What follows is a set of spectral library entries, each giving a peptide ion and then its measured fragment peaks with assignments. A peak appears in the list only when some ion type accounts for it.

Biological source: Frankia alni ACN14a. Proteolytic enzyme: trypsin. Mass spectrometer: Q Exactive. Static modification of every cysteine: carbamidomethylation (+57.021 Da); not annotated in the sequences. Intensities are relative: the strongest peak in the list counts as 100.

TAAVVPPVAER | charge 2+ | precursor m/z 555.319
84.045   3 imm(E-H2O)
143.118   8 internal AV-CO
145.097   39 a2
155.082   16 b2-H2O
169.134   2 internal VP-CO
171.113   10 internal AV
173.092   52 b2
175.119   13 y1
197.128   4 internal VP
226.118   11 b3-H2O
242.150   4 internal AAV
244.129   56 b3
286.164   3 y5²⁺
294.181   3 internal VPP
315.203   17 a4
325.187   5 b4-H2O
334.690   26 y6²⁺
343.198   34 b4
375.202   2 y3
414.273   2 a5
424.257   3 b5-H2O
442.268   4 b5
571.321   8 y5
650.363   3 y6-H2O
651.348   6 y6-NH3
668.373   100 y6
767.442   37 y7
How sure: 99%

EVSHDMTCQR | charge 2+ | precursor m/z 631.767
110.071   41 imm(H)
175.118   15 y1
197.103   13 internal SH-CO
201.123   52 a2
211.108   5 b2-H2O
225.098   33 internal SH
229.119   5 b2
253.093   6 internal HD
340.125   12 internal SHD
435.198   15 b4-H2O
463.208   14 y3
465.193   4 y7-H2O²⁺
474.195   77 y7²⁺
508.703   6 y8-H2O²⁺
517.711   65 y8²⁺
550.224   21 b5-H2O
564.259   25 y4
567.237   4 y9²⁺
568.232   4 b5
622.760   63 precursor-H2O²⁺
695.294   47 y5
810.323   100 y6
947.382   20 y7
1034.416   35 y8
How sure: 99%